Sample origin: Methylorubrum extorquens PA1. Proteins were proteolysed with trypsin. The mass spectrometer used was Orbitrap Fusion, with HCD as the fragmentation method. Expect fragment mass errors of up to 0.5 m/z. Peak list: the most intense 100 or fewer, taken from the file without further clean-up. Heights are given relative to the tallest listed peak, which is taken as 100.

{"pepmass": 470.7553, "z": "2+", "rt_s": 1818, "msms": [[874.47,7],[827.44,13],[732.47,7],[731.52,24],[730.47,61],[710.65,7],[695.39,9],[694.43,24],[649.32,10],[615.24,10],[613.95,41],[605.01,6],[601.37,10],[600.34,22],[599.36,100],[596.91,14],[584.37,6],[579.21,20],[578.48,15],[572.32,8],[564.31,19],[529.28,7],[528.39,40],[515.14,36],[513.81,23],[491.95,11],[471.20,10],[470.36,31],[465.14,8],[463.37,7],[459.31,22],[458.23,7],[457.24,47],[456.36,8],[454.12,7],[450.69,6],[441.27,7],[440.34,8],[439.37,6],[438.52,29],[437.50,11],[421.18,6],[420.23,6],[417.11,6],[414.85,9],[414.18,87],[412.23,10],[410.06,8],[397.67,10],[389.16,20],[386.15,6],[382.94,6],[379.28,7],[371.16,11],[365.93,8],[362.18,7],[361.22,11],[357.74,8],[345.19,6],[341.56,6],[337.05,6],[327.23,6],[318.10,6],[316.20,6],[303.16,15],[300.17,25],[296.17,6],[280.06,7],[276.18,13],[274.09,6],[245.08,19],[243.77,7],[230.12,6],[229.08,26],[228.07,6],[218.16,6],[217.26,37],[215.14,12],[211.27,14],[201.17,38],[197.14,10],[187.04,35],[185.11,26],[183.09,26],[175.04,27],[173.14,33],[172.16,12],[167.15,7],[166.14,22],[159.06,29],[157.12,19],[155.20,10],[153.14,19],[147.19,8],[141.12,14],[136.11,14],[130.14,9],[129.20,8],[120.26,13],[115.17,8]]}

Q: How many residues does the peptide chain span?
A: The peptide is 9 residues long.

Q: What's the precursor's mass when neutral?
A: Computed: 939.496 Da. Method: (m/z − 1.00728) × 2.

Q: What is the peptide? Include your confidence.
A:
* LPMAAPNAR, firm, 99%

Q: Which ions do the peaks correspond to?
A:
175.04,y1
457.24,y4
528.39,y5
599.36,y6
300.17,y6++
730.47,y7
827.44,y8
414.18,y8++
211.27,b2
157.12,y1-H2O
228.07,y2-H2O
183.09,a2
229.08,y2-NH3 or y4++
458.23,y4 isotope
529.28,y5 isotope
600.34,y6 isotope
731.52,y7 isotope

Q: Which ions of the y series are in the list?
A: y1, y4, y5, y6, y7 and y8.